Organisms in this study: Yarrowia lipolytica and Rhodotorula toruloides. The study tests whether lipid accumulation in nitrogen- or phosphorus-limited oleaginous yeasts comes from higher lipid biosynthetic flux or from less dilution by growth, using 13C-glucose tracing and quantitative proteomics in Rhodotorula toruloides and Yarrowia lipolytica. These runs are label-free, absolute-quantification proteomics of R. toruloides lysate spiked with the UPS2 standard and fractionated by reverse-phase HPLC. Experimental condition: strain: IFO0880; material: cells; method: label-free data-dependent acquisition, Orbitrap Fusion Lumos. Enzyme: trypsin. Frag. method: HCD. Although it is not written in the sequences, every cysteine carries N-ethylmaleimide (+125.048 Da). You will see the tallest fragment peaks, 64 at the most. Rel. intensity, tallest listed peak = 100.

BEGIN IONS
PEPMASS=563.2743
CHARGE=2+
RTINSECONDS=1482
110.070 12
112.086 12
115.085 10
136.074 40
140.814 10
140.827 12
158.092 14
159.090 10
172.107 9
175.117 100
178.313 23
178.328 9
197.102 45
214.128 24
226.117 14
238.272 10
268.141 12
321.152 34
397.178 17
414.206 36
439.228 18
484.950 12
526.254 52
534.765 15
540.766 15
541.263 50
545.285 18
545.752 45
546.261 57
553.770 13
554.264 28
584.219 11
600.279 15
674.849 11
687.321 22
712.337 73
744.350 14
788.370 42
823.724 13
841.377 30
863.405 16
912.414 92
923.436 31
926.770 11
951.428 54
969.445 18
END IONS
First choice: GRAEWSTYR
Match probability: 99%
Alternatives: none
PTMs: none | Share of listed intensity explained: 66% | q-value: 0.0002 | Neutral mass: 1124.534 Da | Order not fixed by the main ion series: none
Interpreted peaks: Imm-R-NH3 at 112.086 | Imm-Y at 136.074 | y1-NH3 at 158.092 | Imm-W at 159.090 | y1 at 175.117 | b2-NH3 at 197.102 | b2 at 214.128 | b3-NH3 at 268.141 | y2-NH3 at 321.152 | b4-NH3 at 397.178 | b4 at 414.206 | y3 at 439.228 | y4 at 526.254 | y8^2 at 534.765 | precursor-H2O^2 at 554.264 | b5 at 600.279 | b6 at 687.321 | y5 at 712.337 | b7 at 788.370 | y6 at 841.377 | y7 at 912.414 | a8 at 923.436 | b8 at 951.428